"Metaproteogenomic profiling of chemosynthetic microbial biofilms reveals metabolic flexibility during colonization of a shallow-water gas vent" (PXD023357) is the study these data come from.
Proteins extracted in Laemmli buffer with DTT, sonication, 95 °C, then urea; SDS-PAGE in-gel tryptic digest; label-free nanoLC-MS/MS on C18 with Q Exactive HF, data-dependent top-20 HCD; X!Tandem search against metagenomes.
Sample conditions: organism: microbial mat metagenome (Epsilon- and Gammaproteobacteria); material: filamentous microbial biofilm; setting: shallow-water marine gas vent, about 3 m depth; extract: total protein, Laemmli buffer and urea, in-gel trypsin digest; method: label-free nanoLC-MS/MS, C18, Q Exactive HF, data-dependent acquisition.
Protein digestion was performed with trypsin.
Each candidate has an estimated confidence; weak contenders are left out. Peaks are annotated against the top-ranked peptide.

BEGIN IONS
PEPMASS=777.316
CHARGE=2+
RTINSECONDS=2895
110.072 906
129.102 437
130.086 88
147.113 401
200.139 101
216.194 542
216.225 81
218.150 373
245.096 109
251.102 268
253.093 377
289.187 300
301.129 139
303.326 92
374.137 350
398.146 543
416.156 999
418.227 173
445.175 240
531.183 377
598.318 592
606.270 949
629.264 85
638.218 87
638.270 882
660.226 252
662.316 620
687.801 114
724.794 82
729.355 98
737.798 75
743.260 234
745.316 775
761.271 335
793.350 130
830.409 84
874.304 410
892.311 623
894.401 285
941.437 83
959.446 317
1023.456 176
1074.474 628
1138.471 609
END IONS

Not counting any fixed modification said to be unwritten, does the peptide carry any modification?
Modified: yes (oxidation on M9).

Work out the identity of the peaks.
147.113: y1
218.150: y2
289.187: y3
418.227: y4
662.316: y6
793.350: y7
894.401: y8
1023.456: y9
1138.471: y10
638.270: y11++
416.156: b3
531.183: b4
660.226: b5
761.271: b6
892.311: b7
129.102: y1-H2O
130.086: y1-NH3
200.139: y2-H2O
598.318: y6-CH4SO
729.355: y7-CH4SO
830.409: y8-CH4SO
959.446: y9-CH4SO
1074.474: y10-CH4SO
606.270: y11-CH4SO++
629.264: y11-H2O++
398.146: b3-H2O
743.260: b6-H2O
874.304: b7-H2O
251.102: a2
745.316: p-CH4SO++
245.096: internal PM(ox)
253.093: internal HD
301.129: internal YH
374.137: internal PM(ox)E
445.175: internal PM(ox)EA
110.072: immonium H

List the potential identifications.
DYHDETMPM(ox)EAAK
How sure: very high, 99%
Alternatives: none

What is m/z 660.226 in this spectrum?
Identity of m/z 660.226: b5 - the first 5 residues (DYHDE), charge 1+.

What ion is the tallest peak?
The peak at m/z 416.156 belongs to b3, i.e. the first 3 residues (DYH), charge 1+.

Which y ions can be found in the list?
y1, y2, y3, y4, y6, y7, y8, y9, y10 and y11.